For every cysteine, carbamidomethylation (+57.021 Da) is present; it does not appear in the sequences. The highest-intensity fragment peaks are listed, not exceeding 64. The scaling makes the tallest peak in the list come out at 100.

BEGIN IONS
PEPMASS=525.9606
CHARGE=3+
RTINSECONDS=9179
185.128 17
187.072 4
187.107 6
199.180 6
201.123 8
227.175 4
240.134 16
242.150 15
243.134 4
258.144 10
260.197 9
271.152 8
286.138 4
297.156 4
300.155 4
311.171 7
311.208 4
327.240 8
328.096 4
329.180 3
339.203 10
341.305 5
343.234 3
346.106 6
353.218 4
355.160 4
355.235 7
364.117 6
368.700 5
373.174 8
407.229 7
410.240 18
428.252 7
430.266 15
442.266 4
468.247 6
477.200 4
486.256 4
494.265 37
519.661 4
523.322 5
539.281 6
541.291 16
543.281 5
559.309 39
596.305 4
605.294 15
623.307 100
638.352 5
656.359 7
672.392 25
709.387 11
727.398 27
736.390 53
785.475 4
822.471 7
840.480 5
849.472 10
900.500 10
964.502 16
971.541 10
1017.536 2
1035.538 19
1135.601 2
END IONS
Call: AIGLSVADLIESM(ox)LK
Estimated confidence: high, 99%
Modified residues: oxidation on M13
Intensity explained: 81%
Cleavages seen: 12 of 14
From protein: L-lactate dehydrogenase B chain (LDHB, P07195)
Species: Homo sapiens
Observed mass: 1574.860 Da
Peak identities:
  185.128 b2
  187.072 internal AD
  187.107 internal SV
  199.180 internal LI-CO
  201.123 internal LS
  227.175 internal LI
  240.134 internal GLS-H2O
  242.150 b3
  243.134 internal IE
  258.144 internal GLS
  260.197 y2
  286.138 internal VAD
  300.155 internal ADL
  327.240 a4
  343.234 y3-CH4SO
  346.106 internal ESM(ox)-H2O
  355.235 b4
  364.117 internal ESM(ox)
  368.700 y6++
  373.174 internal SVAD
  407.229 y3
  430.266 y4-CH4SO
  442.266 b5
  477.200 internal IESM(ox)
  494.265 y4
  523.322 b6-H2O
  559.309 y5-CH4SO
  605.294 y5-H2O
  623.307 y5
  672.392 y6-CH4SO
  709.387 b8-H2O
  727.398 b8
  736.390 y6
  785.475 y7-CH4SO
  822.471 b9-H2O
  840.480 b9
  849.472 y7
  900.500 y8-CH4SO
  964.502 y8
  971.541 y9-CH4SO
  1017.536 y9-H2O
  1035.538 y9

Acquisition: The sample was sourced from Homo sapiens. Recorded for this sample: run type: fraction series; material: cell lysate tryptic digest; method: 2D SCX-RP UHPLC-MS/MS, long gradients; fraction: SCX 20 mM salt step. Fragmentation was carried out by HCD.